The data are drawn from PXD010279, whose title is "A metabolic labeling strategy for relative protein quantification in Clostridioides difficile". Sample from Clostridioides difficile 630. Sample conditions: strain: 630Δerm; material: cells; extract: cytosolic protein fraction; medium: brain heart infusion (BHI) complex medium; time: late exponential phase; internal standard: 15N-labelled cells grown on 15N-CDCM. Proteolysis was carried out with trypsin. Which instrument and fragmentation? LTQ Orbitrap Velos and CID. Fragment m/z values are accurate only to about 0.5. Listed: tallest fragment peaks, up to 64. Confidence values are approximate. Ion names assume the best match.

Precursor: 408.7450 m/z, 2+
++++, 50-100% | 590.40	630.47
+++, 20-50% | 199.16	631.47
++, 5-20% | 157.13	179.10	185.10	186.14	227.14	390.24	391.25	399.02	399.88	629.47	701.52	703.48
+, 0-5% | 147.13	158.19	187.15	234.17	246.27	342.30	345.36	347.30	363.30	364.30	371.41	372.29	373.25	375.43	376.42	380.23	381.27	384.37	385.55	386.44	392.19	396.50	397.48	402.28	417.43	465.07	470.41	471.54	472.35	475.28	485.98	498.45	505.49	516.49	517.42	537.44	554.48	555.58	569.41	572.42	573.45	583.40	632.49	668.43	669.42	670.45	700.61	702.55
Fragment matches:
234.17	y2
475.28	y4
590.40	y5
703.48	y6
227.14	b2
670.45	b6
199.16	a2
Candidates, best first: {"IIDQISK": 0.99}
PTMs: none | Elemental formula: C36H65N9O12 | Explained intensity: 37% | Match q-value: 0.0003 | Protein: N-acetylmuramoyl-L-alanine amidase,autolysin cwp6 (cwp6, Q183L9) | Taxon: Clostridioides difficile | Observed mass: 815.475 Da | Order taken from the database: Q4-I5